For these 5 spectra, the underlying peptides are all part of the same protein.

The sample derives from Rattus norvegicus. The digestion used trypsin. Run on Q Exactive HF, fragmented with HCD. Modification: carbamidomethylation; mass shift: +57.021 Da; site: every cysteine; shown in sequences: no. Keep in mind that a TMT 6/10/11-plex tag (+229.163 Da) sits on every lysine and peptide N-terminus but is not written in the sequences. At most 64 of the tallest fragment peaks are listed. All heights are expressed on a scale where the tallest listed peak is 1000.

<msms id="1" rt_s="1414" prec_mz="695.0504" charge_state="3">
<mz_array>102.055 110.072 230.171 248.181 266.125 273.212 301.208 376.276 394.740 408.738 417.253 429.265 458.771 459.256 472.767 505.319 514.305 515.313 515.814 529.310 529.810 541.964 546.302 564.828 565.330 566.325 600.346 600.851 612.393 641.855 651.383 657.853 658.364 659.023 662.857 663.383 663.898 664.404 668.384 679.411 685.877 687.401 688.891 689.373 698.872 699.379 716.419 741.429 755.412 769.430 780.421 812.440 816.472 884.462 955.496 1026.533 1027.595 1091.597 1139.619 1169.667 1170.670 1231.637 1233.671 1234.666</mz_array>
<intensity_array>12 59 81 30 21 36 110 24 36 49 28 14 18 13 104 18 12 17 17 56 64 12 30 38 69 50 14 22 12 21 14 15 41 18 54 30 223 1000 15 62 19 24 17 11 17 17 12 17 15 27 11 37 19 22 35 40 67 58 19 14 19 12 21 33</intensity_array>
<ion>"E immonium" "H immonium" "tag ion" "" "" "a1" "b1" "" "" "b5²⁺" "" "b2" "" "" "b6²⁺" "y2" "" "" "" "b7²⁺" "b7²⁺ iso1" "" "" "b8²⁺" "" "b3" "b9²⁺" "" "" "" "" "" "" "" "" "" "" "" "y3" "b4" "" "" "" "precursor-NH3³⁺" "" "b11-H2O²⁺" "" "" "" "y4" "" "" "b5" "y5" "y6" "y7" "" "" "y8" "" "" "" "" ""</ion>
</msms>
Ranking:
* AQHLHQLAADTYKE 99%

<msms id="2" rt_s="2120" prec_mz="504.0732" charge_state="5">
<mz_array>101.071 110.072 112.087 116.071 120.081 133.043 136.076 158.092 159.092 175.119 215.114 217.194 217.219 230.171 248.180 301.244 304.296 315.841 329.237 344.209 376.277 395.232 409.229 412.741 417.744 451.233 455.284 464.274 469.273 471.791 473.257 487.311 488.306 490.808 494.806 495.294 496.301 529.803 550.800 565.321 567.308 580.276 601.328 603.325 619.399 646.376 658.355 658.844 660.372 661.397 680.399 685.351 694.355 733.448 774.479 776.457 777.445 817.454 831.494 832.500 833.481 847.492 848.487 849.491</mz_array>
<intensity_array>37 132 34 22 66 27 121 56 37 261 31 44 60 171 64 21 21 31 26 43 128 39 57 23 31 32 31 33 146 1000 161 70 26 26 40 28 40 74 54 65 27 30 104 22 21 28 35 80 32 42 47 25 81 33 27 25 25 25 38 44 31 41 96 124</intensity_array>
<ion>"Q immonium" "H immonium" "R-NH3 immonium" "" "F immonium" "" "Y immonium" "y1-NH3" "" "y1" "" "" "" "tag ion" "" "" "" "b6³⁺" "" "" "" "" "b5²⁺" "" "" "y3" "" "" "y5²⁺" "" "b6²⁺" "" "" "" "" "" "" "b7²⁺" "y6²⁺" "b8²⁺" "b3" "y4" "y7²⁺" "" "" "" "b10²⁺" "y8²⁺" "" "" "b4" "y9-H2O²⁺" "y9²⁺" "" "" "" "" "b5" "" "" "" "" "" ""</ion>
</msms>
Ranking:
* AQ(deam)HLHQLAADTYKEFER 95%

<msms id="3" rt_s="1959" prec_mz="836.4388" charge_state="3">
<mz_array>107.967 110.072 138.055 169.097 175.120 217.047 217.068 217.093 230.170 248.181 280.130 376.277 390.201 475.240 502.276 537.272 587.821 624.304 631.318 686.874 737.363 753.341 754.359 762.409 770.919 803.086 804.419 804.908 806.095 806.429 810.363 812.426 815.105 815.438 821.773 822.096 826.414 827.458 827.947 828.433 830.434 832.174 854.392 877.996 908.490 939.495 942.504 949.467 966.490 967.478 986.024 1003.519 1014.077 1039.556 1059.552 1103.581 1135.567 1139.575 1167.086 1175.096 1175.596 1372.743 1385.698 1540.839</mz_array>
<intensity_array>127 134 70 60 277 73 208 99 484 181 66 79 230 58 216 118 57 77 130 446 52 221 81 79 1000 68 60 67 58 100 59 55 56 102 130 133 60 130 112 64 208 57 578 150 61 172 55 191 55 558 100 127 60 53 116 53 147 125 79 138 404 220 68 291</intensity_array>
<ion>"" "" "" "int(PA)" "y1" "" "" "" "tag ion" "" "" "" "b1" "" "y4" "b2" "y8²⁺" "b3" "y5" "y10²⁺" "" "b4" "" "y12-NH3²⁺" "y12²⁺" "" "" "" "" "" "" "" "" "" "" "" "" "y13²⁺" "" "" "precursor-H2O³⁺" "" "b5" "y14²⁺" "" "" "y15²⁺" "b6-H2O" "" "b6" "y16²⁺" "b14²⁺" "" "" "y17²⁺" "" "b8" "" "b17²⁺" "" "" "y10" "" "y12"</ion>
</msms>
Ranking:
* CFSETIPAPTGKEEAQQR 99%

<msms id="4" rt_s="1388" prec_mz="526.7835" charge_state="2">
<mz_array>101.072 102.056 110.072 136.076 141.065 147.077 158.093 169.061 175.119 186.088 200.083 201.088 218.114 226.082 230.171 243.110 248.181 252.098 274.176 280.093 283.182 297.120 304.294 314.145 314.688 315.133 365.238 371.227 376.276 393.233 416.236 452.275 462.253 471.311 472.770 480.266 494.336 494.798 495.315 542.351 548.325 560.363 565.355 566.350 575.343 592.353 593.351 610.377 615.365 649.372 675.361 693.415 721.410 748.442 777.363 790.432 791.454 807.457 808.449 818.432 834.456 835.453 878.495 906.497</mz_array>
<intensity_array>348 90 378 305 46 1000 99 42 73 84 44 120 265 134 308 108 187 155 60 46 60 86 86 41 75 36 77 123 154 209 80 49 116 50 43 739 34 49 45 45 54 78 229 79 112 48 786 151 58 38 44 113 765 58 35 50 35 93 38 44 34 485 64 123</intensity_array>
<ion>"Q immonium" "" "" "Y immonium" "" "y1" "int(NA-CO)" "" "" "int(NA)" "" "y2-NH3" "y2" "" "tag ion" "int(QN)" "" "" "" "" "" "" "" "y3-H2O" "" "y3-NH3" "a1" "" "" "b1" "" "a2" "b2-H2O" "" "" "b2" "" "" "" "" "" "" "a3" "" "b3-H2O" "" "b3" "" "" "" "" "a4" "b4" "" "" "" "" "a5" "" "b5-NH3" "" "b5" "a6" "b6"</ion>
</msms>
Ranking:
* YSIQNAQ 98%

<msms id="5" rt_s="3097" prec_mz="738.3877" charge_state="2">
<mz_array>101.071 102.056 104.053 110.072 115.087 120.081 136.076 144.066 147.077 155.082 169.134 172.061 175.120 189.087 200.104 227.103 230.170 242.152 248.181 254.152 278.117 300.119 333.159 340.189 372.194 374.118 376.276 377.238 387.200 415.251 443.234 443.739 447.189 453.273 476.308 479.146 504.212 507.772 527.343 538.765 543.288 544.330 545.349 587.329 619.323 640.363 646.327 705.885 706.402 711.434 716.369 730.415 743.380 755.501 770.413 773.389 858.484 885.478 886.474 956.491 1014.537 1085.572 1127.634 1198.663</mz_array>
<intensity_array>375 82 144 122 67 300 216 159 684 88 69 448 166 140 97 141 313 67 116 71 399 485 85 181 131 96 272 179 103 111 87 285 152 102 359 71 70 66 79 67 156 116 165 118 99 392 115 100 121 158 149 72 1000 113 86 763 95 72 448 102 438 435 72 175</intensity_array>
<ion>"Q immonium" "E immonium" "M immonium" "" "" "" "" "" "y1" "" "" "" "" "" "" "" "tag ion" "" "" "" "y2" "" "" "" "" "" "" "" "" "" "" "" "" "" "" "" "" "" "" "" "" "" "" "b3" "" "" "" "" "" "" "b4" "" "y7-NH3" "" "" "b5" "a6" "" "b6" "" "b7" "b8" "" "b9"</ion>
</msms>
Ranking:
* DLEEGIQALMQ 99%

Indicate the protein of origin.
Somatotropin (Gh1, P01244).

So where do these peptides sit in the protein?
AQHLHQLAADTYKE (43-56), AQHLHQLAADTYKEFER (43-59), YSIQNAQ (68-74), CFSETIPAPTGKEEAQQR (78-95), DLEEGIQALMQ (140-150).

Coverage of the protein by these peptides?
53 of its 216 residues (25%).